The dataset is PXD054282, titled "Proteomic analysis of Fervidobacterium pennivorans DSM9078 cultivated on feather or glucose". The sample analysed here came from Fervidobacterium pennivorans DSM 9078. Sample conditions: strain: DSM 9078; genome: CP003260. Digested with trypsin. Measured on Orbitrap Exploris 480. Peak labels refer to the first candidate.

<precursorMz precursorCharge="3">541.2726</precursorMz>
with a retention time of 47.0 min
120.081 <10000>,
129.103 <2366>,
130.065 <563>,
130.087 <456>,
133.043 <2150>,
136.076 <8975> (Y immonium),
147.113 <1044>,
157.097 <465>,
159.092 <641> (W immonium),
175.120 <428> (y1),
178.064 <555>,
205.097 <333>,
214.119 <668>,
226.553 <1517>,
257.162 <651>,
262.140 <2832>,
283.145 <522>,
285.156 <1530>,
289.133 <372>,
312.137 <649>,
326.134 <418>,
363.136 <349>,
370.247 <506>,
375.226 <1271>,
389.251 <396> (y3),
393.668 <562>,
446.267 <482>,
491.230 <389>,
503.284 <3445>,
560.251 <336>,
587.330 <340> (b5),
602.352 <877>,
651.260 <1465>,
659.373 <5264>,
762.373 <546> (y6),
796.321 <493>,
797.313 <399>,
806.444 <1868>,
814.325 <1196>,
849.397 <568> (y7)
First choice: VYRPAWSEEDTLR, 90%
Chemical formula: C72H108N20O23
Error: +3.9 ppm
Explained intensity: 21%
Backbone bonds with an ion: 5 of 12
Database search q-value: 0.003
Protein match: Response regulator containing a CheY-like receiver domain and an HD-GYP domain (Ferpe_1933, H9UEN9)
Location: 428-440
Taxon: Fervidobacterium pennivorans
Order not fixed by the main ion series: V1-A5, E8-D10, T11-L12
Further peaks fit a co-eluting peptide: C[Carbamidomethyl]KTTC[Carbamidomethyl]YFGVGAIDK/3 at m/z 540.59, with y1 147.113, y2 262.140, b2 289.133, y3 375.226, b4 491.230, y5 503.284, y6 602.352, b5 651.260, y7 659.373, y8 806.444, b6 814.325